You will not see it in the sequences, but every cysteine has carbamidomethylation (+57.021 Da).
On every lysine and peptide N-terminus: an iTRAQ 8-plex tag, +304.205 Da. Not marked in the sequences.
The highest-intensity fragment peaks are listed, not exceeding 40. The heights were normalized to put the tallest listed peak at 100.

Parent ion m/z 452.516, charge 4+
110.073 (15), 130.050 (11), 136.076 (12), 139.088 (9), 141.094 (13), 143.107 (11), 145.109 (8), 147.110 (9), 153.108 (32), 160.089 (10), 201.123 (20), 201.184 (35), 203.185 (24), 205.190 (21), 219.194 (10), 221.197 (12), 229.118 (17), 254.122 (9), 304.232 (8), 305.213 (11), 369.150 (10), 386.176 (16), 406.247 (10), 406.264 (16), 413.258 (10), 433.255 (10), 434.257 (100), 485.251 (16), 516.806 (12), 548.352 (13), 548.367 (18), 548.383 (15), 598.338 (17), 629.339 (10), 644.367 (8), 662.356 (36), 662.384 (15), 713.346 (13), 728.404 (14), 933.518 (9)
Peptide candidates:
1. EIDLVNRDPK, 90%
Mods: only the fixed ones
Formula: C65[13C]14H135N21[15N]2O24
Fragment ions: 434.257 (b1), 662.356 (b3), 548.367 (y2), 406.264 (a1), 386.176 (internal NRD), 516.806 (y6^2+), 305.213 (tag ion), 644.367 (b3-H2O)

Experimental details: Species of origin: Felis catus. Sample details: time: 7 days post-infection. Digestion protease: trypsin. The data come from TripleTOF 5600.